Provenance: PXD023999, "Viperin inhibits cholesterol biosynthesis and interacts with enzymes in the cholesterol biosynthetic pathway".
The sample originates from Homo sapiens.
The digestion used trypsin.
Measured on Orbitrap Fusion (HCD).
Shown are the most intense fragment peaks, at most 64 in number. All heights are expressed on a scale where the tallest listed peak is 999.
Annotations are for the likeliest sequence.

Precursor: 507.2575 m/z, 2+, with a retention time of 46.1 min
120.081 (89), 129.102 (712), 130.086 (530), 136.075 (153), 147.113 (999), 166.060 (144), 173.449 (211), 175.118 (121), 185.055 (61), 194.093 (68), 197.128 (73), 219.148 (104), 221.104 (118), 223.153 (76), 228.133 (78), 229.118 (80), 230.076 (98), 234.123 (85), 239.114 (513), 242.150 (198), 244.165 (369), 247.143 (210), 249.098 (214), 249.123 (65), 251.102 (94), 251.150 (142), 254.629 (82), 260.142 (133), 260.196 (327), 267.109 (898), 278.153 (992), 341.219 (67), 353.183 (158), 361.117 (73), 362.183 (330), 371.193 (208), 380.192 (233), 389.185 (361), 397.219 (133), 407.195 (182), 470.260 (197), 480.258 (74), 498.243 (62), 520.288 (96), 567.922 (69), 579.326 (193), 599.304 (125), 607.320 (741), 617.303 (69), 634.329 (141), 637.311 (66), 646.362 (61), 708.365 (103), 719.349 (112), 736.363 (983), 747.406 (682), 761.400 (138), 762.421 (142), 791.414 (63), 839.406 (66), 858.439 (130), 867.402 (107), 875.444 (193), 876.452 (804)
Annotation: y1 (147.11), y2 (278.15), y3 (407.20), y5 (634.33), y6 (747.41), y7 (876.45), b2 (267.11), b3 (380.19), b4^2+ (254.63), b5 (607.32), b6 (736.36), b7 (867.40), y1-H2O (129.10), y1-NH3 (130.09), y2-H2O (260.14), y3-H2O (389.19), y7-H2O (858.44), b2-H2O (249.10), b3-H2O (362.18), a2 (239.11), a5 (579.33), a6 (708.37), a7 (839.41), internal QV (228.13), internal VE (229.12), internal LQ (242.15), internal LQV (341.22), internal ELQ-H2O (353.18), internal ELQ (371.19), internal ELQV (470.26)
Peptide matches:
* HELQVEMK, probability 99%
Molecular formula: C43H72N12O14S; Calculated mass: 1012.5012 Da; Matched intensity: 73%; Bond coverage: 7 of 7